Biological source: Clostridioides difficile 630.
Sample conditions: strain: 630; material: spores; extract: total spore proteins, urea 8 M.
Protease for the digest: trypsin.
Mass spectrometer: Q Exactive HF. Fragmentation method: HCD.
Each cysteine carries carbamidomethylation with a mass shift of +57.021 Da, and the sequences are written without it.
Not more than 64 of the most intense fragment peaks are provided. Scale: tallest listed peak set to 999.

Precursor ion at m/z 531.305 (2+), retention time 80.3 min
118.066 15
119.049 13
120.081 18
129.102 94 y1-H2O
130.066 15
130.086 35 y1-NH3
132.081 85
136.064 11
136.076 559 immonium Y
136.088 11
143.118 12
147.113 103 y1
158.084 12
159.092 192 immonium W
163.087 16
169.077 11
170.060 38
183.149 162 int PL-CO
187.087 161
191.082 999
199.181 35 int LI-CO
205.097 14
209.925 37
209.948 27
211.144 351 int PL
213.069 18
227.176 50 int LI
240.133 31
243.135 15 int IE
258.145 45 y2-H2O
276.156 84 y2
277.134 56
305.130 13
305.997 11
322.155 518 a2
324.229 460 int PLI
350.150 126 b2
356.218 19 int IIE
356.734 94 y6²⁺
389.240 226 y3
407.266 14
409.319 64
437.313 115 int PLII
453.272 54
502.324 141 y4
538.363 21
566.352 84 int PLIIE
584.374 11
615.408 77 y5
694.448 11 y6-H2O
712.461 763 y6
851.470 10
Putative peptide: YWPLIIEK
Certainty: high
Molecular formula: C54H80N10O12
Theoretical neutral mass: 1060.5957 Da
Intensity explained: 71%
Backbone bonds with an ion: 6 of 7
Protein: Uncharacterized protein (CD630_10370, Q18AN7)
Location: 76-83
Organism: Clostridioides difficile
Measured neutral mass: 1060.595 Da